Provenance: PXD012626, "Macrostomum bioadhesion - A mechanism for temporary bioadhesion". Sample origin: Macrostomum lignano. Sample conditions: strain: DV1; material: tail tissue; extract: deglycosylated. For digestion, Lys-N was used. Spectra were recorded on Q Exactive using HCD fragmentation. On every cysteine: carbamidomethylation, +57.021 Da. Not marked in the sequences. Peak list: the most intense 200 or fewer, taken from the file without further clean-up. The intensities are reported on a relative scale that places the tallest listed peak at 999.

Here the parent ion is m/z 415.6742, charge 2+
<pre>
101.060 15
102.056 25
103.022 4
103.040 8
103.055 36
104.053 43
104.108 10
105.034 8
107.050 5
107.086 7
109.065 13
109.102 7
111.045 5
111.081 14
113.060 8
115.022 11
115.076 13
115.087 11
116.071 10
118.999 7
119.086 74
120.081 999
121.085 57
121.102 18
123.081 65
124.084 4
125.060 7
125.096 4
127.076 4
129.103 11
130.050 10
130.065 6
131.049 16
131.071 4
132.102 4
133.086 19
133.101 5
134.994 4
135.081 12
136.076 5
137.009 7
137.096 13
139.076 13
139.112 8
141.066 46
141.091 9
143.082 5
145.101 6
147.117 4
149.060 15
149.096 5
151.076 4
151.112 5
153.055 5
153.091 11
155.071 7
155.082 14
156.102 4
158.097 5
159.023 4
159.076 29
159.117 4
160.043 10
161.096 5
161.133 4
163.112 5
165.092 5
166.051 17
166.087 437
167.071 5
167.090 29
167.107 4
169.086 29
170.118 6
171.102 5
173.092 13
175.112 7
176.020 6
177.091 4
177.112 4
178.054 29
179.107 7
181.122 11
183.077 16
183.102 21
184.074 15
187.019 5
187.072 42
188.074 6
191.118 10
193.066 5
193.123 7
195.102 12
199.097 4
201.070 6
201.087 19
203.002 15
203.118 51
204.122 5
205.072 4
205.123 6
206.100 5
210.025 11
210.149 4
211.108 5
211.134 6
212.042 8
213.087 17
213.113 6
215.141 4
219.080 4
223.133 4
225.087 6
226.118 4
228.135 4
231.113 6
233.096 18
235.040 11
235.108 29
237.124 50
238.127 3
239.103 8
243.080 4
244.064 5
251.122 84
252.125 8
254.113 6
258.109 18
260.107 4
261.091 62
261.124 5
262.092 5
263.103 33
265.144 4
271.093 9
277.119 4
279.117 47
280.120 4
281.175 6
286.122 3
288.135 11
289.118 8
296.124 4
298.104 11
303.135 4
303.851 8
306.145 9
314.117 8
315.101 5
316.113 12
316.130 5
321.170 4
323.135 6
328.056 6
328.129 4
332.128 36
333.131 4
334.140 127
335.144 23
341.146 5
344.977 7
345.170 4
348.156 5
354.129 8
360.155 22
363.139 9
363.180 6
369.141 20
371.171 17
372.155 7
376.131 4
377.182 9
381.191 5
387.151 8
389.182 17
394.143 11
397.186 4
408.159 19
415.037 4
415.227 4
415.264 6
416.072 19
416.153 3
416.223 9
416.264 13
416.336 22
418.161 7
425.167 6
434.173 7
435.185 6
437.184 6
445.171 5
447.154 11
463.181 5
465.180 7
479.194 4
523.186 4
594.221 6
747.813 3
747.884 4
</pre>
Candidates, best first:
  ADFMEAF - moderate
Observed mass: 829.334 Da
Annotation: 166.087 y1 | 237.124 y2 | 187.072 b2 | 334.140 b3 | 465.180 b4 | 594.221 b5 | 348.156 y3-H2O | 479.194 y4-H2O | 316.130 b3-H2O | 159.076 a2 | 306.145 a3 | 437.184 a4 | 173.092 EA-CO internal | 183.077 EA-H2O internal | 201.087 EA internal | 233.096 ME-CO internal | 235.108 DF-CO internal | 243.080 ME-H2O internal | 251.122 FM-CO internal | 261.091 ME internal | 263.103 DF internal | 279.117 FM internal | 314.117 MEA-H2O internal | 332.128 MEA internal | 394.143 DFM internal | 408.159 FME internal | 523.186 DFME internal | 102.056 imm(E) | 104.053 imm(M) | 120.081 imm(F) | 121.085 imm(F) isotope | 167.090 y1 isotope | 188.074 b2 isotope | 238.127 y2 isotope | 252.125 FM-CO internal isotope | 262.092 ME internal isotope | 280.120 FM internal isotope | 333.131 MEA internal isotope | 335.144 b3 isotope